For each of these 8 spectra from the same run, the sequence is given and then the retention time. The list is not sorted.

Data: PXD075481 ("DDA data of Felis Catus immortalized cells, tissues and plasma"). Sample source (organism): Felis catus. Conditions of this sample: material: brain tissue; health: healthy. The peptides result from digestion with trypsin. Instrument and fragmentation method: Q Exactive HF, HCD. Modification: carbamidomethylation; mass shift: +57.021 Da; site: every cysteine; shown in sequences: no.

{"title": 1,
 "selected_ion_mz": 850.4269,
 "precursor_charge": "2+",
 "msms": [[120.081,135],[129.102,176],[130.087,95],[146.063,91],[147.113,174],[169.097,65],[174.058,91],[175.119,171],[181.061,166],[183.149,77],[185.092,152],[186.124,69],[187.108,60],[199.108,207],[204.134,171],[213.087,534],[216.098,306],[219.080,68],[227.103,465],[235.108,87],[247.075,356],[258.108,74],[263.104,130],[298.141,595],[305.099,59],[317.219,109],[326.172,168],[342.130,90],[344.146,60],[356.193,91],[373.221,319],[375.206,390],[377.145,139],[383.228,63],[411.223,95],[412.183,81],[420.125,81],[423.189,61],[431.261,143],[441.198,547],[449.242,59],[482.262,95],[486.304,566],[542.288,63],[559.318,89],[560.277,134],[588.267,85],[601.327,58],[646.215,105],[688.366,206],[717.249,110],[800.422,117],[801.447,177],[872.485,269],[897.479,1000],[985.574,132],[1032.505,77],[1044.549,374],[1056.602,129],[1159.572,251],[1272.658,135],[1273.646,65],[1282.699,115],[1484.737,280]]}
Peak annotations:
y1 +R: 175.119
y3 +PT: 373.221
y4 +I: 486.304
y5 +D: 601.327
y8 +GAA: 800.422
y9 +P: 897.479
y9++: 449.242
y10 +F: 1044.549
y11 +D: 1159.572
y12 +L: 1272.658
y14 +PD: 1484.737
b2 +SQ: 216.098
y3-NH3: 356.193
int AAD: 258.108
int PDL: 326.172
int DLD: 344.146
int PGAAD: 412.183
int PDLD: 441.198
int PDLDF: 588.267
immonium F: 120.081
Best match: SQPDLDFPGAADIPTR
Reliability: 0.99
Competing matches: none found
Recorded at 170.2 min

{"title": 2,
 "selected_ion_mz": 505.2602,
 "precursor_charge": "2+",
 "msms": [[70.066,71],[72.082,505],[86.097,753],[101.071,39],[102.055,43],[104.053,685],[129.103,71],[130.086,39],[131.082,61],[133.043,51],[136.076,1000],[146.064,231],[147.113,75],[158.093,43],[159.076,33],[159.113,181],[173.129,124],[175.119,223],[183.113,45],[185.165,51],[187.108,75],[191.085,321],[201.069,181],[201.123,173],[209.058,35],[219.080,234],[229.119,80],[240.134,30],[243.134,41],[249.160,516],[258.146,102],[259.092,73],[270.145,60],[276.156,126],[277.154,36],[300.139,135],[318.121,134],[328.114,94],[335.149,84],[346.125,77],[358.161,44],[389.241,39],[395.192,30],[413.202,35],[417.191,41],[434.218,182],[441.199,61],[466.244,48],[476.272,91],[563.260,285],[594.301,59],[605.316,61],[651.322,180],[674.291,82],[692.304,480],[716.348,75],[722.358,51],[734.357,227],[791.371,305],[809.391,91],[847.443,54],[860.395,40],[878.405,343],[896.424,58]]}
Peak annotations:
y1 +R: 175.119
y4 +GSF: 466.244
y6 +GA: 594.301
y7 +G: 651.322
y8 +A: 722.358
y9 +S: 809.391
y10 +S: 896.424
b2 +LS: 201.123
y1-NH3: 158.093
y10-H2O: 878.405
b2-H2O: 183.113
b3-H2O: 270.145
a2: 173.129
immonium L/I: 86.097
Best match: LSSAGGAGSFR
Reliability: 0.99
Competing matches: none found
Apparently also in the isolation window: YIEESIEK (2+, m/z 505.76): y1 147.113, y2 276.156, b2 277.154, y3 389.241, y4 476.272, y5 605.316, y6 734.357, y7 847.443
Recorded at 120.4 min

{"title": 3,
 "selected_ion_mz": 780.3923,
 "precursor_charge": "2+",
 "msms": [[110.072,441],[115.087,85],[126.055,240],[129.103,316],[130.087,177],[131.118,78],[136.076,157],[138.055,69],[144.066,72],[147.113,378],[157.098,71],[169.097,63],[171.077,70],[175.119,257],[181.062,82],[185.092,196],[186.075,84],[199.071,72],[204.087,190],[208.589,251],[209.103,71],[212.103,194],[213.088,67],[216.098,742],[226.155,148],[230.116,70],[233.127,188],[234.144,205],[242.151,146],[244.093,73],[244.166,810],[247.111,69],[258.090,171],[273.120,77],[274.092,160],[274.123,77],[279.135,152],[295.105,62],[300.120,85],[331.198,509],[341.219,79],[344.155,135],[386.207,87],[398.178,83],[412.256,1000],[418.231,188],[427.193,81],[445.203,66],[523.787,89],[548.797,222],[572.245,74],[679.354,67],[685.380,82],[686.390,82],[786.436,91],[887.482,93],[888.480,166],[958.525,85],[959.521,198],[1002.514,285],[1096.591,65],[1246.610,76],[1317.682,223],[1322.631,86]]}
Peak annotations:
y1 +K: 147.113
y2 +P: 244.166
y4 +PA: 412.256
y7 +SSV: 685.380
y8 +T: 786.436
y9 +T: 887.482
y10 +D: 1002.514
b2 +SQ: 216.098
b3 +Q: 344.155
b4 +T: 445.203
y1-H2O: 129.103
y1-NH3: 130.087
y2-H2O: 226.155
b2-NH3: 199.071
b4-H2O: 427.193
Best match: SQQTIDTTSSVPAPK
Reliability: 0.99
Competing matches: none found
Apparently also in the isolation window: SDPYHATTGPLSPSK (2+, m/z 779.39): y2 234.144, b3 300.120, y3 331.198, y4 418.231, y10 958.525
Recorded at 23.9 min

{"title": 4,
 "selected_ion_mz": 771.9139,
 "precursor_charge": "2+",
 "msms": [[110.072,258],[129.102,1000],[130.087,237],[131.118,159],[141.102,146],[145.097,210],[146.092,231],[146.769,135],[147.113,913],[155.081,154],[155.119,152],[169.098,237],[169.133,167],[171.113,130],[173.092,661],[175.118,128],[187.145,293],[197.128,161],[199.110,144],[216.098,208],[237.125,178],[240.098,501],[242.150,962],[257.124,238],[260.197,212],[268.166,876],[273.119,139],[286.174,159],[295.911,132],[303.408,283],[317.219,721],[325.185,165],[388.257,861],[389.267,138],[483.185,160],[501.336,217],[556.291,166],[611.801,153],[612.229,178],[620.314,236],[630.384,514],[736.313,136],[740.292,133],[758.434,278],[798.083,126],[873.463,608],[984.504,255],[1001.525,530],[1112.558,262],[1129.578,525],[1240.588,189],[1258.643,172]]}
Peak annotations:
y1 +K: 147.113
y2 +L: 260.197
y3 +G: 317.219
y4 +A: 388.257
y5 +L: 501.336
y6 +E: 630.384
y7 +Q: 758.434
y8 +D: 873.463
y9 +Q: 1001.525
y10 +Q: 1129.578
b2 +AT: 173.092
b3 +L: 286.174
y1-H2O: 129.102
y1-NH3: 130.087
y9-NH3: 984.504
y10-NH3: 1112.558
y10-H2O++: 556.291
y11-H2O++: 620.314
b2-H2O: 155.081
b3-H2O: 268.166
a2: 145.097
int GL: 171.113
int LQ: 242.150
int QQ: 257.124
Best match: ATLQQQDQELAGLK
Reliability: 0.99
Competing matches: none found
Recorded at 54.6 min

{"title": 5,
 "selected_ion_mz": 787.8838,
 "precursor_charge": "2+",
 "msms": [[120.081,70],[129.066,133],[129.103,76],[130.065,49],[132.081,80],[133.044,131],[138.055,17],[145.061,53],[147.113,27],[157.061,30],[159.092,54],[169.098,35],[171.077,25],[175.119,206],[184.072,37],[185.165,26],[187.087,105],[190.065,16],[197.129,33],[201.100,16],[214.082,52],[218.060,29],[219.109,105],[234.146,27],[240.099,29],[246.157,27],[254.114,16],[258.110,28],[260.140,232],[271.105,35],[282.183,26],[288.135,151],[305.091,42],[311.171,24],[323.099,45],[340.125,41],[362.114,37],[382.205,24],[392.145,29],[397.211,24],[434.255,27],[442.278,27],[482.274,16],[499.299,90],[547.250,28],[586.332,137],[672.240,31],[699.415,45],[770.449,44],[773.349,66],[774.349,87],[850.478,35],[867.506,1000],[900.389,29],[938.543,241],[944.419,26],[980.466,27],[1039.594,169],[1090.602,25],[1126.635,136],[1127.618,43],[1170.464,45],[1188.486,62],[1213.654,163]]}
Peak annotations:
y1 +R: 175.119
y2 +A: 246.157
y4 +PV: 442.278
y5 +G: 499.299
y6 +S: 586.332
y7 +L: 699.415
y8 +A: 770.449
y9 +P: 867.506
y9++: 434.255
y10 +A: 938.543
y11 +T: 1039.594
y13 +SS: 1213.654
b2 +GS: 145.061
b4 +GC: 362.114
y5-NH3: 482.274
y9-NH3: 850.478
b3-H2O: 184.072
int AP: 169.098
int GC-CO: 190.065
int PV: 197.129
int GC: 218.060
int PAL: 282.183
int SGC: 305.091
immonium C(cam): 133.044
Best match: GSGCSSTAPALSGPVAR
Reliability: 0.99
Competing matches: none found
Recorded at 26.3 min

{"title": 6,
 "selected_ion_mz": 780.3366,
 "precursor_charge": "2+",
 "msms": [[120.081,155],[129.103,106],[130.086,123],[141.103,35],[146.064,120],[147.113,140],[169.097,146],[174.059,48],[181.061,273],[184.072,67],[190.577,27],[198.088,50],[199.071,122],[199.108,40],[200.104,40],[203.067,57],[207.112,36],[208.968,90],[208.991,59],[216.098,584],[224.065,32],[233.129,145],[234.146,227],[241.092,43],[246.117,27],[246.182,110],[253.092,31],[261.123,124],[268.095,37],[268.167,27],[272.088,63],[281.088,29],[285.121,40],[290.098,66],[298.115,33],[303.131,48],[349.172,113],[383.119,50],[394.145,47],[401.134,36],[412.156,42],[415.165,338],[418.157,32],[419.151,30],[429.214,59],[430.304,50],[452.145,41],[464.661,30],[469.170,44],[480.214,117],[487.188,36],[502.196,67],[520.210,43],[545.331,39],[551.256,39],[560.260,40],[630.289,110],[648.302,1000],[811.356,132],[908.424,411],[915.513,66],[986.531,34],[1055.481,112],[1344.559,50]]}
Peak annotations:
y1 +K: 147.113
y2 +S: 234.146
y3 +D: 349.172
y4 +M: 480.214
y5 +A: 551.256
y6 +P: 648.302
y7 +Y: 811.356
y8 +P: 908.424
y9 +F: 1055.481
b2 +SQ: 216.098
b3 +S: 303.131
b4 +D: 418.157
y1-H2O: 129.103
y1-NH3: 130.086
y6-H2O: 630.289
b2-H2O: 198.088
b2-NH3: 199.071
b3-H2O: 285.121
b4-NH3: 401.134
int PA-CO: 141.103
int PA: 169.097
int SD: 203.067
int PY-CO: 233.129
int PY: 261.123
int SDS-H2O: 272.088
int SDS: 290.098
int PAMD: 415.165
int PYPA: 429.214
int PAMDS: 502.196
immonium F: 120.081
Best match: SQSDSFPYPAMDSK
Reliability: 0.99
Competing matches: none found
Recorded at 58.0 min

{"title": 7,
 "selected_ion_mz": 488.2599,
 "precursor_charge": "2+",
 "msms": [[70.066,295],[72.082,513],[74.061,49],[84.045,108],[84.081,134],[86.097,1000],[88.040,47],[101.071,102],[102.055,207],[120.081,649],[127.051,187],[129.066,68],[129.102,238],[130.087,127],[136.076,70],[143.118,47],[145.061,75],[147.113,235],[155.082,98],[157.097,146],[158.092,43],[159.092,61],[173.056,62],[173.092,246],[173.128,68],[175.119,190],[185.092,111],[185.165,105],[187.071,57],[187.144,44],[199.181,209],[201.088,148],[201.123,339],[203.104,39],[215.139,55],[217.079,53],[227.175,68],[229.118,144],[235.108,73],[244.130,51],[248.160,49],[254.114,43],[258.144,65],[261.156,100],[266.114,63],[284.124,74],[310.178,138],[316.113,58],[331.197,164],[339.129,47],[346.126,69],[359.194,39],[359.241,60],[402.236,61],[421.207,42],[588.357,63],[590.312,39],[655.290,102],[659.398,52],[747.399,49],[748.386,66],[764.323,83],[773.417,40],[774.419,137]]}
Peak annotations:
y1 +K: 147.113
y3 +PS: 331.197
y4 +A: 402.236
y7 +TLM: 747.399
b2 +VE: 229.118
y1-H2O: 129.102
y1-NH3: 130.087
a2: 201.123
immonium P: 70.066
immonium V: 72.082
immonium T: 74.061
immonium E-H2O: 84.045
immonium K-NH3: 84.081
immonium L/I: 86.097
immonium E: 102.055
Best match: VETLMAPSK
Reliability: 0.95
Competing matches: none found
Recorded at 19.5 min

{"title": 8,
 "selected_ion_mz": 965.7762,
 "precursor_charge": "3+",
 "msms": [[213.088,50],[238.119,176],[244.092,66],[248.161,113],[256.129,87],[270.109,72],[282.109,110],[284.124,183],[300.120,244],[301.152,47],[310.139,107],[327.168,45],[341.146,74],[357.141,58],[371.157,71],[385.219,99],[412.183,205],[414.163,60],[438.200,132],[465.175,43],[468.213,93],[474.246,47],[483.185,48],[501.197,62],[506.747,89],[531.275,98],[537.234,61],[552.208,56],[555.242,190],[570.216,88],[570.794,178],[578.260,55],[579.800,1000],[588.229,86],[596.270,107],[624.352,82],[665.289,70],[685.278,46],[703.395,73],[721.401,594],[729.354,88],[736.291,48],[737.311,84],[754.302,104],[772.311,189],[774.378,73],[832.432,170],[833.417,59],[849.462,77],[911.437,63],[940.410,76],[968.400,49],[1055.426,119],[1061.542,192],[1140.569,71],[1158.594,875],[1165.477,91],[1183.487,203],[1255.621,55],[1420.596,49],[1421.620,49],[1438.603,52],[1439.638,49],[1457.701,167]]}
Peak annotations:
y2 +TK: 248.161
y3 +H: 385.219
y6 +PAA: 624.352
y7 +P: 721.401
y8 +Q: 849.462
y10 +PD: 1061.542
y10++: 531.275
y11 +P: 1158.594
y11++: 579.800
y14 +PSD: 1457.701
y14++: 729.354
b4: 357.141
b5 +G: 414.163
b6 +S: 501.197
b7 +S: 588.229
b8 +P: 685.278
b9 +S: 772.311
b11 +PA: 940.410
b12 +D: 1055.426
b13 +Q: 1183.487
b16 +PSA: 1438.603
y7-H2O: 703.395
y8-NH3: 832.432
y11-H2O: 1140.569
y11-H2O++: 570.794
y12-H2O: 1255.621
b6-H2O: 483.185
b7-H2O: 570.216
b9-H2O: 754.302
b13-H2O: 1165.477
b16-H2O: 1420.596
int DP: 213.088
int SPA-H2O: 238.119
int DQ: 244.092
int SPA: 256.129
int PGD: 270.109
int PSD-H2O: 282.109
int PAD: 284.124
int PSD: 300.120
int DPP: 310.139
int DQP: 341.146
int SPAD: 371.157
int PADQ: 412.183
int PPDQ: 438.200
int PSPAD: 468.213
int PPAAH: 474.246
int PSAPSD: 555.242
int PSPADQ: 596.270
Best match: SPGDGSSPSPADQPSAPSDPPDQPPAAHTK
Reliability: 0.95
Competing matches: none found
Recorded at 27.6 min